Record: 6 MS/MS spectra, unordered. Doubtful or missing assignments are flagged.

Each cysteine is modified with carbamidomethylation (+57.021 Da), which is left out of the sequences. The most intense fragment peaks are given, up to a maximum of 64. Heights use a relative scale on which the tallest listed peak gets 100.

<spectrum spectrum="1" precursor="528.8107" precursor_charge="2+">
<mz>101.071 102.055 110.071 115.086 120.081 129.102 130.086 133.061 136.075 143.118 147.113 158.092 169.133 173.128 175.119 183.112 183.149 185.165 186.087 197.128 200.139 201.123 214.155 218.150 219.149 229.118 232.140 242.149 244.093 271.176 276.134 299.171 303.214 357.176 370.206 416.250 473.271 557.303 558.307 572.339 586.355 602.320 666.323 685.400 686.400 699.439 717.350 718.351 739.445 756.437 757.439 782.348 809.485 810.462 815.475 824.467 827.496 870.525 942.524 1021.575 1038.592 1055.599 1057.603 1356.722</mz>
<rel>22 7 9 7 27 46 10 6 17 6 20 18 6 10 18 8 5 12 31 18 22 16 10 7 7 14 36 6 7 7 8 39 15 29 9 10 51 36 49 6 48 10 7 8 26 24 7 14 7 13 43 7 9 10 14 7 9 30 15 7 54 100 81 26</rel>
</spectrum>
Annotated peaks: 101.071 is imm Q; 129.102 is y1-H2O; 130.086 is y1-NH3; 147.113 is y1; 200.139 is y2-H2O; 201.123 is a2; 218.150 is y2; 229.118 is b2; 357.176 is b3; 416.250 is y4; 473.271 is y5; 586.355 is y6; 699.439 is y7; 809.485 is y8-H2O; 827.496 is y8; 942.524 is y9
Proposed sequence: LDQLIGPTAK at M+1 (prob. 90%)
Bond coverage: 8 of 9

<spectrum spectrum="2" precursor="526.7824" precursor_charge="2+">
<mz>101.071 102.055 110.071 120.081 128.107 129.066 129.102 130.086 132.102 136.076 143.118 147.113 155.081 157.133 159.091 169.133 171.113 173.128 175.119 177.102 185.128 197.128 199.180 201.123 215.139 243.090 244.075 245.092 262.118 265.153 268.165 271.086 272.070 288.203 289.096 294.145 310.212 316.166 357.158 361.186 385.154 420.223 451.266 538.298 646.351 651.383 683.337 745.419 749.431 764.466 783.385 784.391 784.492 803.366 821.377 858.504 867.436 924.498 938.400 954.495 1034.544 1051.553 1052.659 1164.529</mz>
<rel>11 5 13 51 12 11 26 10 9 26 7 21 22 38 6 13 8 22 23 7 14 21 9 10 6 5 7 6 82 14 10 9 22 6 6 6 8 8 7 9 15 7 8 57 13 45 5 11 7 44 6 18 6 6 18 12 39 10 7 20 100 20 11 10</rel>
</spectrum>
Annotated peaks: 101.071 is a1; 136.076 is imm Y; 175.119 is y1; 271.086 is b2-H2O; 272.070 is b2-NH3; 288.203 is y2; 289.096 is b2; 385.154 is b3-NH3; 451.266 is y3; 538.298 is y4; 651.383 is y5; 764.466 is y6; 924.498 is y7
Proposed sequence: QCLLSYIR (prob. 99%)
Bond coverage: 7 of 7

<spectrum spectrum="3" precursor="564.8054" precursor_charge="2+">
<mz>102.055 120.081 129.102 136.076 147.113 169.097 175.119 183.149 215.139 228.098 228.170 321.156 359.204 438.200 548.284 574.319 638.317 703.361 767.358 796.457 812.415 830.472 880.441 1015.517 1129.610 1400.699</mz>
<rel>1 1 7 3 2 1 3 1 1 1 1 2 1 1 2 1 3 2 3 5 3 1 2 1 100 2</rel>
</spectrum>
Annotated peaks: 175.119 is y1; 359.204 is y3; 1015.517 is y9
Proposed sequence: ISNLNIDPSR (prob. 75%); or something else (prob. 25%)

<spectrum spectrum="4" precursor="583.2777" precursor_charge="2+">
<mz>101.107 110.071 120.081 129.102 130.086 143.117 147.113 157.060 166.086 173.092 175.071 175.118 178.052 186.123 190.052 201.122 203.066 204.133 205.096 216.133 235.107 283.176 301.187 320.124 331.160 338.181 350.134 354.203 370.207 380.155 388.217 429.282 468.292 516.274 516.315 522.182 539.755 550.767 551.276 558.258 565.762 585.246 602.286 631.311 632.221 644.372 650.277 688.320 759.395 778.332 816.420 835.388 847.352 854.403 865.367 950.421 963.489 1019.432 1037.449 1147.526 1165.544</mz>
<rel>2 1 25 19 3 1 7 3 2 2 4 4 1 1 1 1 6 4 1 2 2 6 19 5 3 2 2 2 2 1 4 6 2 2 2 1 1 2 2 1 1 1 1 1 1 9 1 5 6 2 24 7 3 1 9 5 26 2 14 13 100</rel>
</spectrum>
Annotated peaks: 101.107 is a1; 120.081 is imm F; 129.102 is y1-H2O; 130.086 is y1-NH3; 147.113 is y1; 186.123 is y2-H2O; 204.133 is y2; 216.133 is b2; 283.176 is y3-H2O; 301.187 is y3; 320.124 is internal DFG; 331.160 is b3; 350.134 is internal SDF; 370.207 is y4-H2O; 388.217 is y4; 516.274 is y6; 631.311 is y7; 650.277 is b6; 688.320 is y8; 778.332 is b8; 835.388 is y9; 847.352 is b9-H2O; 865.367 is b9; 950.421 is y10; 1019.432 is b11; 1037.449 is y11; 1165.544 is parent
Proposed sequence: KSDFGDGASPGK (prob. 99%)
Bond coverage: 10 of 11

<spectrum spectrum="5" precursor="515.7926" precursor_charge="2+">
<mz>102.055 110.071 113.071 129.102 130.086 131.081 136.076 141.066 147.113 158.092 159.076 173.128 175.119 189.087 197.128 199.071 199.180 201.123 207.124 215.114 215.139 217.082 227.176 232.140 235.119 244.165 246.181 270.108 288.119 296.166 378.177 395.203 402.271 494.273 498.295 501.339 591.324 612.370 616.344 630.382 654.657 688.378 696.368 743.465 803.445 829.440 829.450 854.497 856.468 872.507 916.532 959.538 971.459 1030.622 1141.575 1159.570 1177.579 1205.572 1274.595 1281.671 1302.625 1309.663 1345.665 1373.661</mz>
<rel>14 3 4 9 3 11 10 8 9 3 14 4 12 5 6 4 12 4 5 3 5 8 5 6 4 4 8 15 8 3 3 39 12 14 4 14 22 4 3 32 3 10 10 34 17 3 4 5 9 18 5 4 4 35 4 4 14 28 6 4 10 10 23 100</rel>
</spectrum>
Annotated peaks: 102.055 is imm E; 129.102 is y1-H2O; 130.086 is y1-NH3; 131.081 is a2; 141.066 is b2-H2O; 147.113 is y1; 159.076 is b2; 246.181 is y2; 270.108 is b3-H2O; 288.119 is b3; 402.271 is y4; 501.339 is y5; 612.370 is y6-H2O; 630.382 is y6; 743.465 is y7; 854.497 is y8-H2O; 872.507 is y8; 959.538 is y9
Proposed sequence: ASEIEVGVVK (prob. 99%)
Bond coverage: 8 of 9

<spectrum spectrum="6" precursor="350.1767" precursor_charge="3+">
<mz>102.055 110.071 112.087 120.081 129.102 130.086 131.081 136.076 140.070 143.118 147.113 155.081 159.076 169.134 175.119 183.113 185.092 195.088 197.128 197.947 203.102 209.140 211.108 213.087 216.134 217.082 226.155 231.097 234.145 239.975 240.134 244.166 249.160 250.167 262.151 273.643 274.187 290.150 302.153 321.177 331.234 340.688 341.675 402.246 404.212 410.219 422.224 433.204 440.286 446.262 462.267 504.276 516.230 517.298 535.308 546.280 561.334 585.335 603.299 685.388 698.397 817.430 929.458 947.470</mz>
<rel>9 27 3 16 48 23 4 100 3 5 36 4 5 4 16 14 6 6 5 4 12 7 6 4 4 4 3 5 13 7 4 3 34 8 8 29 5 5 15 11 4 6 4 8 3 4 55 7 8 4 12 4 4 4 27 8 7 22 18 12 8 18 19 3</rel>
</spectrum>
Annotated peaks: 102.055 is imm E; 129.102 is y1-H2O; 130.086 is y1-NH3; 147.113 is y1; 203.102 is a2; 213.087 is b2-H2O; 231.097 is b2; 331.234 is y3; 446.262 is y4; 685.388 is y6-H2O; 929.458 is y8-H2O; 947.470 is y8
Proposed sequence: TEDEKDAIK (prob. 99%)
Bond coverage: 5 of 8

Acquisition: Sample organism: Nicotiana benthamiana. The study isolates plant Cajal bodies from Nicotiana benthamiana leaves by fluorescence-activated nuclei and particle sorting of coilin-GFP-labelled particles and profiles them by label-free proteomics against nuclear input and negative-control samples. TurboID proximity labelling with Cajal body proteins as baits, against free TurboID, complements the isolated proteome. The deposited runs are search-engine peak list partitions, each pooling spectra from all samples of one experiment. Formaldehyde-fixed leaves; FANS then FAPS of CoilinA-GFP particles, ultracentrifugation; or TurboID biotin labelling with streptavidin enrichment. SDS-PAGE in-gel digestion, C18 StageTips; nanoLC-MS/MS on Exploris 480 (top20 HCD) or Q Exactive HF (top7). Proteolysis was carried out with trypsin. Processing: isotope clusters collapsed and converted to charge 1; other peaks left as measured.